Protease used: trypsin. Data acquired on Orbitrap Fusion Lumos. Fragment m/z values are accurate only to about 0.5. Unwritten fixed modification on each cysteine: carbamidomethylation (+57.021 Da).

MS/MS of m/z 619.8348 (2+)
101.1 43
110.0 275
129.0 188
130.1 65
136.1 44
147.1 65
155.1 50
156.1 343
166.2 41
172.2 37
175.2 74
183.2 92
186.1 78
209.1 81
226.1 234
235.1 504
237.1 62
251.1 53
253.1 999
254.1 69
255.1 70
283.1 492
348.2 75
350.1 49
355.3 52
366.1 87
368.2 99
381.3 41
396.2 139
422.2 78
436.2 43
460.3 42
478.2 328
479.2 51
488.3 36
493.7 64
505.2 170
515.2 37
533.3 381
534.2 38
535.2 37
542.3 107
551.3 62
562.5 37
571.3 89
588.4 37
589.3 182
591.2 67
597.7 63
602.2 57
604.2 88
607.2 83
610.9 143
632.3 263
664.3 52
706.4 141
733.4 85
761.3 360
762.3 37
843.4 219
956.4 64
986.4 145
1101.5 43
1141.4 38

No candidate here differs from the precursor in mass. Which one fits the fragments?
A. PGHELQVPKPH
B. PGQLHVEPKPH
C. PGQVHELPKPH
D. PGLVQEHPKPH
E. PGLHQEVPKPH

The peptide is PGQLHVEPKPH (B).

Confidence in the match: very high
Explained peaks: [(156.1, "y(1)"), (253.1, "y(2)"), (381.3, "y(3)"), (478.2, "y(4)"), (607.2, "y(5)"), (706.4, "y(6)"), (843.4, "y(7)"), (422.2, "y(7) 2+"), (956.4, "y(8)"), (571.3, "y(10) 2+"), (155.1, "b(2)"), (283.1, "b(3)"), (396.2, "b(4)"), (533.3, "b(5)"), (632.3, "b(6)"), (761.3, "b(7)"), (542.3, "b(10) 2+"), (235.1, "y(2)-H2O"), (460.3, "y(4)-H2O"), (589.3, "y(5)-H2O"), (515.2, "b(5)-H2O"), (255.1, "a(3)"), (368.2, "a(4)"), (505.2, "a(5)"), (733.4, "a(7)"), (610.9, "parent-H2O 2+"), (110.0, "imm. H"), (479.2, "y(4) M+1"), (534.2, "b(5) M+1"), (762.3, "b(7) M+1")]